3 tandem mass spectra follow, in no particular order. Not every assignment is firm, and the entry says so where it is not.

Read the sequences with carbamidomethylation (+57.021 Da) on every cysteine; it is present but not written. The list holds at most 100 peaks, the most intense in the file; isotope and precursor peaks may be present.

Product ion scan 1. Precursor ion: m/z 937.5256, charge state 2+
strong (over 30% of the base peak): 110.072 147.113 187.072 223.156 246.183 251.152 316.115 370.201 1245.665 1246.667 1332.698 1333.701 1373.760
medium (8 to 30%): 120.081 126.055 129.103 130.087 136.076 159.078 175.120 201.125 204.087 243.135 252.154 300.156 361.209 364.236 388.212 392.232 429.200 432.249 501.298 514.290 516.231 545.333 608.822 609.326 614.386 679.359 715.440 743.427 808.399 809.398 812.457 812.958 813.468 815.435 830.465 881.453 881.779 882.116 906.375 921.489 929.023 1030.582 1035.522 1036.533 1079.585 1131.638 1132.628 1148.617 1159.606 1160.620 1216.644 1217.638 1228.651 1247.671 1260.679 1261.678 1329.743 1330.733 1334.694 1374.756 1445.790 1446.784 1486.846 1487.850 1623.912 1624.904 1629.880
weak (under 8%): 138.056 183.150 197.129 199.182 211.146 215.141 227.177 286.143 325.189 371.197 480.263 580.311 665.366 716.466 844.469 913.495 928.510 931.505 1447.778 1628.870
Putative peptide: HLHLLETSIDGILADVK - almost certain
Molecular formula: C84H140N22O26; Monoisotopic mass: 1873.0309 Da; Backbone bonds with an ion: 15 of 16; Protein match: Laminin subunit gamma-2 (LAMC2, Q13753); Residues the ladder does not order: H1-L2
What each peak is: imm(H) (110.07), y1-H2O (129.10), y1-NH3 (130.09), y1 (147.11), internal AD-CO (159.08), internal AD (187.07), internal LL-CO (199.18), internal SI (201.13), internal LE-CO (215.14), a2 (223.16), internal LL (227.18), internal LE (243.14), y2 (246.18), b2 (251.15), b2 isotope (252.15), internal IDG (286.14), internal LAD (300.16), y3 (361.21), internal LHL (364.24), b3-H2O (370.20), b3 (388.21), y4 (432.25), b4 (501.30), y5 (545.33), b10++ (580.31), b11++ (608.82), b11++ isotope (609.33), b5 (614.39), b12++ (665.37), y7 (715.44), b6 (743.43), y15++ (812.46), y15++ isotope (812.96), y8 (830.47), b7 (844.47), b8-H2O (913.50), precursor-H2O++ (928.51), precursor-NH3++ (929.02), b8 (931.51), y10 (1030.58), y11 (1131.64), b10 (1159.61), b11 (1216.64), b11 isotope (1217.64), y12 (1260.68), y12 isotope (1261.68), b12 (1329.74), y13 (1373.76), y13 isotope (1374.76), y14 (1486.85), y14 isotope (1487.85), y15 (1623.91), y15 isotope (1624.90), b15 (1628.87), b15 isotope (1629.88)

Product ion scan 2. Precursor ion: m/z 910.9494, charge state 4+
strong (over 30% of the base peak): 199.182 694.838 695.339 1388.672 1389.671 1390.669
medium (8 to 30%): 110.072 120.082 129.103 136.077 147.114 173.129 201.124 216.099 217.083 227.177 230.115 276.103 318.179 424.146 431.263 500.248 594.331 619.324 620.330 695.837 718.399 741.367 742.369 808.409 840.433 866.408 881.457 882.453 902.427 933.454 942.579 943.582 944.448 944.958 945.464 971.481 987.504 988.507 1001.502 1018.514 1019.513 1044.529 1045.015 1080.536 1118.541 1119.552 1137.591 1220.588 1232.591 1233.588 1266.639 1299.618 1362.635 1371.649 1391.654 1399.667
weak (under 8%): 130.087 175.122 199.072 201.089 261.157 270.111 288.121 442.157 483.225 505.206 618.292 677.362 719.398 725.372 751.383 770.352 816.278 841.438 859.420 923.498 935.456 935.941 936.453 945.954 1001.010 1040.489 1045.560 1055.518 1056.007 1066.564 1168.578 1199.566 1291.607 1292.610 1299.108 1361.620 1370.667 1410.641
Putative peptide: LITQM[Oxidation]QLSLAESEASLGNTNIPASDHYVGPNGFK plus a sodium ion in place of a proton (+21.982 Da), site not determined - highly likely
Protein match: Laminin subunit gamma-2 (LAMC2, Q13753)
What each peak is: imm(H) (110.07), imm(F) (120.08), y1-H2O (129.10), y1-NH3 (130.09), imm(Y) (136.08), y1 (147.11), internal LS-CO (173.13), internal SE-H2O (199.07), a2 (199.18), internal EA (201.09), internal LS (201.12), internal NT (216.10), internal SE (217.08), b2 (227.18), internal TQ (230.12), internal SEA-H2O (270.11), internal QM[Oxidation] (276.10), internal SEA (288.12), y6 (619.32), y6 isotope (620.33), y13++ (694.84), y13++ isotope (695.34), y13++ 2nd isotope (695.84), y7 (718.40), y7 isotope (719.40), y14++ (751.38), y15++ (808.41), y25+++ (866.41), y8 (881.46), y8 isotope (882.45), y18-H2O++ (935.46), y18-NH3++ (935.94), y18++ (944.45), y19++ (1001.01), y9-NH3 (1001.50), y9 (1018.51), y9 isotope (1019.51), y20++ (1044.53), y11 (1220.59), b11 (1266.64), y12 (1291.61), y12 isotope (1292.61), y25++ (1299.11), y25++ isotope (1299.62), y13-H2O (1370.67), y13-NH3 (1371.65), y13 (1388.67), y13 isotope (1389.67), y13 2nd isotope (1390.67)

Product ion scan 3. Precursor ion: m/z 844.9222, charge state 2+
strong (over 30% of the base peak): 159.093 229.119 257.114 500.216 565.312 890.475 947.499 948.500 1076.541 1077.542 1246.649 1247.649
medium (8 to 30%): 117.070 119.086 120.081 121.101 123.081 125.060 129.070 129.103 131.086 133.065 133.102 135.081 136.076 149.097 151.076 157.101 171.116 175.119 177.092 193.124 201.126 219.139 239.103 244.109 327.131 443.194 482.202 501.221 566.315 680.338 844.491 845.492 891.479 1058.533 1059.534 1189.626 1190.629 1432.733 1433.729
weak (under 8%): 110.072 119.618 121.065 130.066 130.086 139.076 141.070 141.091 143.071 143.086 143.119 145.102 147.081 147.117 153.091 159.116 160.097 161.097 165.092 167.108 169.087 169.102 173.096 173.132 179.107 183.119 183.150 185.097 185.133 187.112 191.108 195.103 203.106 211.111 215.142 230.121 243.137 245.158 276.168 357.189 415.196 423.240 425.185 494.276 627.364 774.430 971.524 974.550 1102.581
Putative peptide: [Acetyl]-DVWGIEGPIDAAFTR - more likely than not
What each peak is: imm(F) (120.08), imm(W) (159.09), imm(W) isotope (160.10), y1 (175.12), a2 (229.12), a2 isotope (230.12), b2-H2O (239.10), internal IE (243.14), internal WG (244.11), b2 (257.11), y2 (276.17), a3 (415.20), y3 (423.24), b3-H2O (425.19), b3 (443.19), b4-H2O (482.20), y4 (494.28), b4 (500.22), b4 isotope (501.22), y5 (565.31), y5 isotope (566.32), y6 (680.34), y8 (890.48), y8 isotope (891.48), y9 (947.50), y9 isotope (948.50), y10-H2O (1058.53), y10-H2O isotope (1059.53), y10 (1076.54), y10 isotope (1077.54), y11 (1189.63), y11 isotope (1190.63), y12 (1246.65), y12 isotope (1247.65), y13 (1432.73), y13 isotope (1433.73)

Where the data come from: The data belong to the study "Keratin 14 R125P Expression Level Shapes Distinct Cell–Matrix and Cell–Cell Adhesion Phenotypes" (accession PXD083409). Sample from Homo sapiens. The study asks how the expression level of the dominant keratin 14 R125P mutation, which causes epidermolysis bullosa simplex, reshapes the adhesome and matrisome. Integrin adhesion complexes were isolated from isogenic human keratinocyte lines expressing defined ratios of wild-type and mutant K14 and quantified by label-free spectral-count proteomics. Protease used: trypsin. Instrument | Q Exactive HF.